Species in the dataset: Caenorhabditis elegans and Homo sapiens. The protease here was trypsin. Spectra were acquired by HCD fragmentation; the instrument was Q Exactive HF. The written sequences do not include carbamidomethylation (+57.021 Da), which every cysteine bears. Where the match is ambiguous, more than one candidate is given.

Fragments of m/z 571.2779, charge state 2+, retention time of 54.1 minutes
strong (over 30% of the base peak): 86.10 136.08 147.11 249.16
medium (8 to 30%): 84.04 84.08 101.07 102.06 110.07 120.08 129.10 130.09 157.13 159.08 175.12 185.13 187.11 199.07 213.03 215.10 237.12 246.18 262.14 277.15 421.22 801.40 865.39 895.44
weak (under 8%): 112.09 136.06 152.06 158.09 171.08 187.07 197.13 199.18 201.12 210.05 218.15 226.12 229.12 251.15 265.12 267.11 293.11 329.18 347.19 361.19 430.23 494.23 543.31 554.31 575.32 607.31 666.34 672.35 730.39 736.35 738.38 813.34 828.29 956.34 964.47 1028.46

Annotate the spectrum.
147.11 [y(1) +K] | 218.15 [y(2) +A] | 347.19 [y(3) +E] | 494.23 [y(4) +M(+15.99)] | 607.31 [y(5) +I] | 736.35 [y(6) +E] | 865.39 [y(7) +E] | 1028.46 [y(8) +Y] | 277.15 [b(2) +LY] | 129.10 [y(1)-H2O] | 130.09 [y(1)-NH3] | 201.12 [y(2)-NH3] | 329.18 [y(3)-H2O] | 430.23 [y(4)-CH4SO] | 543.31 [y(5)-CH4SO] | 672.35 [y(6)-CH4SO] | 249.16 [a(2)] | 265.12 [internal-YE-CO] | 293.11 [internal-YE] | 84.04 [imm. E-H2O] | 84.08 [imm. K-NH3] | 86.10 [imm. L/I] | 102.06 [imm. E] | 136.08 [imm. Y]

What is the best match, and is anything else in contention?
LYEEIM(+15.99)EAK [99%]

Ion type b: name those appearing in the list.
b2.

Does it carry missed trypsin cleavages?
No missed sites.